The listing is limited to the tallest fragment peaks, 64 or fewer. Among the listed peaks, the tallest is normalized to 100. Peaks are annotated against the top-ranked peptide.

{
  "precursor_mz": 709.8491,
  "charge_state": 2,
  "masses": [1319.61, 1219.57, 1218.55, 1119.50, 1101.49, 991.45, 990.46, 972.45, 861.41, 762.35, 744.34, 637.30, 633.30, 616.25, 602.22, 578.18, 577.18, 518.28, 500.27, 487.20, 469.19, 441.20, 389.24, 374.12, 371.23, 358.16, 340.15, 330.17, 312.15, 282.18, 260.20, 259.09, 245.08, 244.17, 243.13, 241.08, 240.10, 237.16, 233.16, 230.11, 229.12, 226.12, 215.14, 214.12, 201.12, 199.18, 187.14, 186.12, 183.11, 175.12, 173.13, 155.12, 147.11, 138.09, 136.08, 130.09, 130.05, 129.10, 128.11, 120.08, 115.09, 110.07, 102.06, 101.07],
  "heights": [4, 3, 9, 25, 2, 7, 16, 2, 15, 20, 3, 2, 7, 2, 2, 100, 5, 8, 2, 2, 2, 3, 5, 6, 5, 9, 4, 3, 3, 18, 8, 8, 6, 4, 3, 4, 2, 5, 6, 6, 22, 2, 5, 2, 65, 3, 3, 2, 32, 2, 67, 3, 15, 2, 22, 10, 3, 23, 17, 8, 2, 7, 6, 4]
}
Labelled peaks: 173.13 (a2), 201.12 (b2), 183.11 (b2-H2O), 1119.50 (y9), 129.10 (y1-H2O), 229.12 (internal-VE), 762.35 (y6), 282.18 (b3-H2O), 990.46 (y8), 861.41 (y7), 147.11 (y1), 130.09 (y1-NH3), 358.16 (internal-VEE), 1218.55 (y10), 260.20 (y2), 518.28 (y4), 259.09 (internal-EE), 633.30 (y5), 102.06 (immonium E), 245.08 (internal-ED), 374.12 (internal-EDE), 389.24 (y3), 215.14 (internal-EL-CO), 371.23 (y3-H2O), 241.08 (internal-EE-H2O), 340.15 (internal-VEE-H2O), 1319.61 (y11), 330.17 (internal-TVE), 312.15 (internal-TVE-H2O), 744.34 (y6-H2O), 243.13 (internal-EL), 972.45 (y8-H2O), 500.27 (y4-H2O), 1101.49 (y9-H2O), 487.20 (internal-EEVE)
Possible peptides: {"VTVEEVEDEELK": 0.99}
Elemental formula: C60H99N13O26; Calculated monoisotopic mass: 1417.6824 Da; Explained intensity: 65%; Bond coverage: 11 of 11; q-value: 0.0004; Protein match: Heat shock protein (DASC09_042950, A0AAV5QPV1); Location: 403-414; Observed mass: 1417.684 Da; Order not fixed by the main ion series: none

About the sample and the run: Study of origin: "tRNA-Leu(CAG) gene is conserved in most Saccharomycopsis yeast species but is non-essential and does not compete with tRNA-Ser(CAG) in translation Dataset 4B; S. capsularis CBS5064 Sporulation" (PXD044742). Sample: Saccharomycopsis capsularis. Conditions of this sample: strain: CBS 5064; material: cells; treatment: sporulation conditions; medium: YM agar; time: 24 days at 25 °C. Enzyme used for proteolysis: trypsin. Run on Q Exactive. The software merged each recognised isotope cluster into one peak at charge 1.